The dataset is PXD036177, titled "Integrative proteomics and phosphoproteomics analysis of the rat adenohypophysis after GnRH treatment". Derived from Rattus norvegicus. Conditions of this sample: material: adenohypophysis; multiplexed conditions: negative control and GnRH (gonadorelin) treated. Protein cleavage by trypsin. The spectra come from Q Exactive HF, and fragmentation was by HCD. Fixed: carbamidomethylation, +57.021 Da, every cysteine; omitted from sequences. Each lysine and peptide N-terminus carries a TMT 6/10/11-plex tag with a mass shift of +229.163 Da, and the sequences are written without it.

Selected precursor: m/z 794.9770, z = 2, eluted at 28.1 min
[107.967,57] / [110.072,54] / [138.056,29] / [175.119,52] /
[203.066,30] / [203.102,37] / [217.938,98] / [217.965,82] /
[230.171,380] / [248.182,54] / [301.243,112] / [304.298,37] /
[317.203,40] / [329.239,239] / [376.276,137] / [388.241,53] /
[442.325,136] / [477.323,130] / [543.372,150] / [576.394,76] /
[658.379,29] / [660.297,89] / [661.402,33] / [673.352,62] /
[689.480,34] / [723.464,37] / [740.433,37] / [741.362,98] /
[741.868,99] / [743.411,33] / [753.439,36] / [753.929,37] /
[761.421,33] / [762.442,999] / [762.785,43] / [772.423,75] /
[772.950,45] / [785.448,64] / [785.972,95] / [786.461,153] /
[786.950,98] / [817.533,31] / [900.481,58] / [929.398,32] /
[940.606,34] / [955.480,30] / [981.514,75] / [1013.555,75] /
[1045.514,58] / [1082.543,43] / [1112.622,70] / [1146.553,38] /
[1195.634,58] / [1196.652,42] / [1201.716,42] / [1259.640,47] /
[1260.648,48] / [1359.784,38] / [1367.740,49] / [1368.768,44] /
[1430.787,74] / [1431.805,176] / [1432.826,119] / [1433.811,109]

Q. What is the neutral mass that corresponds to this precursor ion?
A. The neutral mass is 1587.939 Da, from (m/z − 1.00728) × 2.

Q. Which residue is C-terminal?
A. K = lysine.

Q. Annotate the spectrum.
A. y(1) +K 376.276; y(2) +T 477.323; y(3) +V 576.394; y(4) +I 689.480; y(5) +Q 817.533; y(10) 1201.716; b(1) +S 317.203; b(2) +A 388.241; b(6) 673.352; b(7) +V 772.423; b(8) +Q 900.481; b(9) +I 1013.555; b(10) +V 1112.622; b(11)-NH3 1196.652; prec-H2O++ 785.972; prec-NH3++ 786.461; intact tag 230.171

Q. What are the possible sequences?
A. SAGGGNVQIVTK
Certainty: secure